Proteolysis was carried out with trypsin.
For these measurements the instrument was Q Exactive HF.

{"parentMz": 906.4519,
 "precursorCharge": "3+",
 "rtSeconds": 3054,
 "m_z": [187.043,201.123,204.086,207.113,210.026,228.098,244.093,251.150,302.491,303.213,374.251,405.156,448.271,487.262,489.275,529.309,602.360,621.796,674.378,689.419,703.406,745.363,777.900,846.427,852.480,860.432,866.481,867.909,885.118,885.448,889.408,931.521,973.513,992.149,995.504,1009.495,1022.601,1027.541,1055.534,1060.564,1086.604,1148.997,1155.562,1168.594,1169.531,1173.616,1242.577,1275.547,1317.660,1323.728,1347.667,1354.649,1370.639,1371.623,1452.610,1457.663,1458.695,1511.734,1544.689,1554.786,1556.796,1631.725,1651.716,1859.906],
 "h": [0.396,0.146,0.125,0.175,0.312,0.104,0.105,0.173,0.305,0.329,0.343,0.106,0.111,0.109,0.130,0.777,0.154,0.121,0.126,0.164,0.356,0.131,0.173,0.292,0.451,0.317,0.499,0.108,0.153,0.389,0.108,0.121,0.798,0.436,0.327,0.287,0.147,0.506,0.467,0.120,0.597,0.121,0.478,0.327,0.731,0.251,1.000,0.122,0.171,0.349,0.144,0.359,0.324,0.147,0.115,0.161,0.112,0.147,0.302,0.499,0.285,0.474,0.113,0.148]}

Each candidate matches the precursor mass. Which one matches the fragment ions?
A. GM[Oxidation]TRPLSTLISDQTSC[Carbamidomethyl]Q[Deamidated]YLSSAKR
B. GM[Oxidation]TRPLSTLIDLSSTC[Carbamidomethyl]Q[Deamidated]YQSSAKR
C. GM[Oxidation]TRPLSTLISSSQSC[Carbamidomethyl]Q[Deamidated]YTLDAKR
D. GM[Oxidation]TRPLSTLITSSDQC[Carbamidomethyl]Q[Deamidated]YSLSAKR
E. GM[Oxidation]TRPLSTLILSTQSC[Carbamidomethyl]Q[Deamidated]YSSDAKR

(C)
In terms of matched b and y ions, the counts are 9 for A, 7 for B, 20 for C, 7 for D and 8 for E.

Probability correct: 0.95
Fragment matches: {"y10": 1242.577, "b9": 973.513, "b10": 1086.604, "y7": 866.481, "y9": 1155.562, "y14": 1631.725, "y6": 703.406, "y3": 374.251, "y2": 303.213, "y8": 995.504, "y11": 1370.639, "b8": 860.432, "y13": 1544.689, "b11": 1173.616, "y12": 1457.663, "y5": 602.360, "b10-CH4SO": 1022.601, "int. LS": 201.123, "b13": 1347.667, "y4": 489.275, "y10++": 621.796, "b9++": 487.262}